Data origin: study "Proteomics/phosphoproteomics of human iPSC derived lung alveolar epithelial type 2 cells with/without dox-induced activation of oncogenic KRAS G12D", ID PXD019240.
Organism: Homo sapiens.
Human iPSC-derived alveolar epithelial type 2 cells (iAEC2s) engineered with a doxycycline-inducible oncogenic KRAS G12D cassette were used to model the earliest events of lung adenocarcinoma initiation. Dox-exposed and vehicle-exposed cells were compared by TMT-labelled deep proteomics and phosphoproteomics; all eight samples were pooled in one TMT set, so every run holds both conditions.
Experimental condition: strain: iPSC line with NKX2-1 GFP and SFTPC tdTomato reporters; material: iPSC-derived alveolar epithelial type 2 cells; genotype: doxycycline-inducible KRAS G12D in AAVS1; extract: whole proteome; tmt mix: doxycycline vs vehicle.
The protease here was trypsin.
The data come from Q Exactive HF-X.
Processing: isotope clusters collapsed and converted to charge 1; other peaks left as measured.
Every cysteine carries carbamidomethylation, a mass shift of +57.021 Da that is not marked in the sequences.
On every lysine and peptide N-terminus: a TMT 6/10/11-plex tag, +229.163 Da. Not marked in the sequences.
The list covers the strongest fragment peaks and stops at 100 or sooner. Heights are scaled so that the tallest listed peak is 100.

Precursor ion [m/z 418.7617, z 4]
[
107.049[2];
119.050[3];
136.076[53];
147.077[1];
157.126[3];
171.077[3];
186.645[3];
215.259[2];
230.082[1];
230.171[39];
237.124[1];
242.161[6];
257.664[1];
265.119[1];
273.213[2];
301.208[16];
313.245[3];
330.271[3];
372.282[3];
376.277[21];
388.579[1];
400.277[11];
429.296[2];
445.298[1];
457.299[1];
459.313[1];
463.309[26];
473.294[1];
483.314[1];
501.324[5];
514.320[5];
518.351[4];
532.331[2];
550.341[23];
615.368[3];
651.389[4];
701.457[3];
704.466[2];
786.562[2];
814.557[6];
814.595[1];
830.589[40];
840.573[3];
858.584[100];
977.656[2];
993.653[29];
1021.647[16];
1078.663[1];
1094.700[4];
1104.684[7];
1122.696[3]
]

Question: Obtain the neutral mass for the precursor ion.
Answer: 1671.018 Da, the result of (m/z minus 1.00728) times 4.

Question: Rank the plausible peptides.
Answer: AVTKYTSSK (confident, 99%)

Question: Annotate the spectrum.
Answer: 858.584 -> b4 | 136.076 -> imm Y | 830.589 -> a4 | 230.171 -> cleaved tag | 993.653 -> a5 | 463.309 -> y2 | 550.341 -> y3 | 376.277 -> y1 | 301.208 -> b1 | 1021.647 -> b5 | 400.277 -> b2 | 1104.684 -> b6-H2O | 501.324 -> b3 | 651.389 -> y4 | 1094.700 -> a6 | 840.573 -> b4-H2O | 1122.696 -> b6 | 372.282 -> a2 | 273.213 -> a1 | 532.331 -> y3-H2O | 445.298 -> y2-H2O | 483.314 -> b3-H2O | 237.124 -> int(YT-CO) | 265.119 -> int(YT) | 459.313 -> int(TK)

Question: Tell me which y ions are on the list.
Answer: y1, y2, y3 and y4.

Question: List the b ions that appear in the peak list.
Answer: b1, b2, b3, b4, b5 and b6.